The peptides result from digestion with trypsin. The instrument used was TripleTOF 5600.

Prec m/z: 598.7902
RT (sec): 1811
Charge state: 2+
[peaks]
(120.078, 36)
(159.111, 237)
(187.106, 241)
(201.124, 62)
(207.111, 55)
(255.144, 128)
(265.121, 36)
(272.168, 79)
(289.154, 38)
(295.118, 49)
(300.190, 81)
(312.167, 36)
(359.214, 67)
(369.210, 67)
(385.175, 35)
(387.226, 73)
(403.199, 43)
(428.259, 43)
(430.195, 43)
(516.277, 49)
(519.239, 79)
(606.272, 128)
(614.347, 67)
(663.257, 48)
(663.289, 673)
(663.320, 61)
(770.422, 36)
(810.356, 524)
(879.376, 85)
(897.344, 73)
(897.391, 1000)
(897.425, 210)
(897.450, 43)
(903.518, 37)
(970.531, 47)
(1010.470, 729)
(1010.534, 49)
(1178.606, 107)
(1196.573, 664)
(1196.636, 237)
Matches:
#1 SVISFGSC[Carbamidomethyl]SPR	0.99
Mods: carbamidomethylation on C8
Precursor mass error: +0.2 ppm
Intensity explained: 78%
Observed mass: 1195.566 Da
Order not fixed by the main ion series: S1-V2, C8-S9, P10-R11
Fragment matches: 272.168 (y2), 519.239 (y4), 606.272 (y5), 663.289 (y6), 810.356 (y7), 897.391 (y8), 1010.470 (y9), 187.106 (b2), 300.190 (b3), 387.226 (b4), 255.144 (y2-NH3), 295.118 (y5-NH3^2), 879.376 (y8-H2O), 369.210 (b4-H2O), 516.277 (b5-H2O), 159.111 (a2), 1196.573 (precursor), 201.124 (internal IS), 120.078 (immonium F)